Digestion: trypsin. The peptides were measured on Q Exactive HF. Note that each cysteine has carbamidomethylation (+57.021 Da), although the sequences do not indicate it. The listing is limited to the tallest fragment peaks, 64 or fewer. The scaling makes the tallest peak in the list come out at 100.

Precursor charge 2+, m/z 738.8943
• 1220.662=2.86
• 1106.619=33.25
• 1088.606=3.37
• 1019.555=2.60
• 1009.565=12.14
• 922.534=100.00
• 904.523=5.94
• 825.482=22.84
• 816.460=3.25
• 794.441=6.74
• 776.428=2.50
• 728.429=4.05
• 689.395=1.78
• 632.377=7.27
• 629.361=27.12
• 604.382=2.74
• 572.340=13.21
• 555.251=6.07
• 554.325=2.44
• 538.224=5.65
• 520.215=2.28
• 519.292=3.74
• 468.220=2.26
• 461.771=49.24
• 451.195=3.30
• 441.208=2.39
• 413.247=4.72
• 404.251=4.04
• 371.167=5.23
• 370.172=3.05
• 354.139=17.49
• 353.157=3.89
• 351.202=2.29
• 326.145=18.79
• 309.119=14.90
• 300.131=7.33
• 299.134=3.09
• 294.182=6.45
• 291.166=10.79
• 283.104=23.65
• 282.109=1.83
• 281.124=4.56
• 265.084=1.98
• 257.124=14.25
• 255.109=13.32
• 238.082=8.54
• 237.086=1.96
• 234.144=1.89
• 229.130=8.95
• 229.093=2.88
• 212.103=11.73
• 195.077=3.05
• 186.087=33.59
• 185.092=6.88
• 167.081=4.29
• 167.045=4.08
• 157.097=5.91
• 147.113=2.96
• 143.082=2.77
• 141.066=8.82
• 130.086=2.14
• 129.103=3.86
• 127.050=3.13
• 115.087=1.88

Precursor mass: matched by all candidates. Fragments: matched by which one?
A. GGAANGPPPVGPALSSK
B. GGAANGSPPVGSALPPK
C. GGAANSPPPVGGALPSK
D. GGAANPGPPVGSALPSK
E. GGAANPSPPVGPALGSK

Chosen: E (GGAANPSPPVGPALGSK). b and y ions with a match: 7 for A, 6 for B, 15 for C, 9 for D and 19 for E.

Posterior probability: 0.99
Matched peaks: {"int(AA-CO)": 115.09, "y_1-H2O": 129.10, "y_1-NH3": 130.09, "int(AA)": 143.08, "y_1": 147.11, "int(VG)": 157.10, "int(PS-H2O)": 167.08, "int(PS)": 185.09, "b_3": 186.09, "int(NP)": 212.10, "a_4": 229.13, "y_2": 234.14, "b_4": 257.12, "int(NPS-H2O)": 281.12, "y_3": 291.17, "int(PPV)": 294.18, "int(NPS)": 299.13, "int(PPVG)": 351.20, "b_5-H2O": 353.16, "b_5-NH3": 354.14, "int(ANPS)": 370.17, "b_5": 371.17, "y_4": 404.25, "y_9²⁺": 413.25, "b_6-NH3": 451.20, "y_10²⁺": 461.77, "b_6": 468.22, "int(PPVGPA)": 519.29, "b_7-NH3": 538.22, "y_6-H2O": 554.33, "b_7": 555.25, "y_6": 572.34, "y_7": 629.36, "y_8": 728.43, "y_9": 825.48, "y_10-H2O": 904.52, "y_10": 922.53, "y_11": 1009.57, "y_12-H2O": 1088.61, "y_12": 1106.62, "y_13": 1220.66}